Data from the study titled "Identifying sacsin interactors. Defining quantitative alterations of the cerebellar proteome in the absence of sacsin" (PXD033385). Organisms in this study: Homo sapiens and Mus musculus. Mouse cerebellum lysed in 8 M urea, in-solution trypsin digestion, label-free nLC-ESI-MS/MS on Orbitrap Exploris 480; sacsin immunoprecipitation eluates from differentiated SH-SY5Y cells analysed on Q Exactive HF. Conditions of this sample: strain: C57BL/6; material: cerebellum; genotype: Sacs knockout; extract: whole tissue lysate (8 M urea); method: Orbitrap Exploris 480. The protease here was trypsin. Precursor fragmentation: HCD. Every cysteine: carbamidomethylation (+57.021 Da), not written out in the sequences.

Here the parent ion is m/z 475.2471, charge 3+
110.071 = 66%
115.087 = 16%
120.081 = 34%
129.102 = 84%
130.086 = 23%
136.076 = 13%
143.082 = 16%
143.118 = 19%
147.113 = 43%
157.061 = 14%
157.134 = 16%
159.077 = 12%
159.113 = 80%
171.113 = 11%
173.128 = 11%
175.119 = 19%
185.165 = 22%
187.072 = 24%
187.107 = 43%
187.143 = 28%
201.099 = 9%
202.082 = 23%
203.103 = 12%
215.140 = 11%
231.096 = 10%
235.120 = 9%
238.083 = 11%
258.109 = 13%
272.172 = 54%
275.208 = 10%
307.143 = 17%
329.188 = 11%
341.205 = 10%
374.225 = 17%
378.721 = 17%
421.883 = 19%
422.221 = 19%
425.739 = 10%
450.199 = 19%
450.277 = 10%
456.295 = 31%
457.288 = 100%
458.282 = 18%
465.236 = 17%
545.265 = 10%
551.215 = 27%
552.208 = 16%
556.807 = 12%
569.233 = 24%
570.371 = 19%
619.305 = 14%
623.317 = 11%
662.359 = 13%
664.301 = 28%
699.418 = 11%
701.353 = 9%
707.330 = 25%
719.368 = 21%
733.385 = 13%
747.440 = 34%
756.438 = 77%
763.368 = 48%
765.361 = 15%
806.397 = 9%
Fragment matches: 129.10: y(1)-H2O+, 130.09: y(1)-NH3+, 147.11: y(1)+, 187.11: y(2)-NH3+, 258.11: int(GEA), 341.21: y(6)-H2O++, 378.72: y(7)++, 457.29: y(4)+, 551.22: b(7)-H2O+, 552.21: b(7)-NH3+, 556.81: y(11)++, 569.23: b(7)+, 570.37: y(5)+, 699.42: y(6)+, 756.44: y(7)+
Likeliest peptide: GGS[Dehydrated]QGEAVGELPRGK (confidence 0.70) or GGSQGE[Dehydrated]AVGELPRGK (confidence 0.10)
Localization is not certain.